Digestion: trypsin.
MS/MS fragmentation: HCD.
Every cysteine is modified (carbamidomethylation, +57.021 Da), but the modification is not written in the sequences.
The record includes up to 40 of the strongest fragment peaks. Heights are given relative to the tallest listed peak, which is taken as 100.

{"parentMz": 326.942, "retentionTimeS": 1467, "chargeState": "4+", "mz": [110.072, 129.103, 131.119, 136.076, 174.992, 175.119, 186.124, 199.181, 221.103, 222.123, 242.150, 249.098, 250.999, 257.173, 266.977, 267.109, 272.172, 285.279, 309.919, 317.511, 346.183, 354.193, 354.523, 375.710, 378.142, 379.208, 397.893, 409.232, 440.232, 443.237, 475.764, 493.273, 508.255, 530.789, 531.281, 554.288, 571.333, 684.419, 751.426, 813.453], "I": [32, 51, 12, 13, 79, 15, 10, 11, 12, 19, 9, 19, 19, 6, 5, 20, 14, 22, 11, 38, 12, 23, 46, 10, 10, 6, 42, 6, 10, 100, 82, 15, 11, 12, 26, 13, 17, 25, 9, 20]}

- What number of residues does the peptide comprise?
  Number of residues: 11.

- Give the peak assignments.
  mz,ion
175.119,y1
346.183,y3
443.237,y4
222.123,y4++
571.333,y5
684.419,y6
813.453,y7
475.764,y8++
317.511,y8+++
397.893,y10+++
530.789,y9-H2O++
531.281,y9-NH3++
199.181,a2
242.150,internal LQ
249.098,internal HE-H2O
267.109,internal HE
379.208,internal LQH
508.255,internal LQHE
110.072,H immonium

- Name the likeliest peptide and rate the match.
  {"ILQHELKPNGR": "99%"}

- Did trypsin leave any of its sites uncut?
  None.

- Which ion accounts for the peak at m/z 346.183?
  Assignment for m/z 346.183: y3, i.e. the last 3 residues (NGR), charge 1+.